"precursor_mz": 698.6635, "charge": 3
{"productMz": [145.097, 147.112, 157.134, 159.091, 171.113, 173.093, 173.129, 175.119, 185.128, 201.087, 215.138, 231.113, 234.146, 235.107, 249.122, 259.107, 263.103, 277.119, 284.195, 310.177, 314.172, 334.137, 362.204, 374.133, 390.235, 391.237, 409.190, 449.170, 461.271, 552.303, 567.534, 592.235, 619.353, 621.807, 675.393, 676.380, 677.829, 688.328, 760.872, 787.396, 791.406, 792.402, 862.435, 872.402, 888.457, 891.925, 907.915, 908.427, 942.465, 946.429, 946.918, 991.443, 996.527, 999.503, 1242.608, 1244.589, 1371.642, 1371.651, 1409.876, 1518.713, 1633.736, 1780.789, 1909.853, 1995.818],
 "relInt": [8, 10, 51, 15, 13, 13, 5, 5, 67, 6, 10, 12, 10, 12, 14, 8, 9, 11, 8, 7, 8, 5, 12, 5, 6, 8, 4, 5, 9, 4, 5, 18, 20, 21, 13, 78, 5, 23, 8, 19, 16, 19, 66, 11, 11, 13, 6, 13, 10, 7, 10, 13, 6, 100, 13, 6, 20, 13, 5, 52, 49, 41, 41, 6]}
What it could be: {"LAEFDFEGWHAD[Carbamidomethyl]PYIAR": "75%"}
Precursor neutral mass: 2092.969 Da
Identified fragments: 175.119 [y1 +R] | 619.353 [y5] | 310.177 [y5^2] | 791.406 [y6 +D[Carbamidomethyl]] | 862.435 [y7 +A] | 999.503 [y8 +H] | 1242.608 [y10 +GW] | 621.807 [y10^2] | 1371.642 [y11 +E] | 1518.713 [y12 +F] | 1633.736 [y13 +D] | 1780.789 [y14 +F] | 1909.853 [y15 +E] | 185.128 [b2 +LA] | 314.172 [b3 +E] | 946.429 [y15-H2O^2] | 946.918 [y15-NH3^2] | 157.134 [a2] | 173.093 [int(AE-CO)] | 201.087 [int(AE)] | 235.107 [int(FD-CO)] | 249.122 [int(EF-CO)] | 259.107 [int(EF-H2O)] | 263.103 [int(FD)] | 277.119 [int(EF)] | 449.170 [int(DFEG)] | 159.091 [imm W]

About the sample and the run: The sample was sourced from Flavobacterium johnsoniae. Experimental condition: strain: CJ1827 (streptomycin-resistant derivative of ATCC 17061); material: cell lysate; medium: Casitone Yeast Extract (CYE); extract: anti-GFP co-immunoprecipitation after DSSO cross-linking. Proteins were proteolysed with trypsin. Instrument = Q Exactive Plus. Where isotope peaks gave a fragment's charge, it was converted to its singly charged m/z.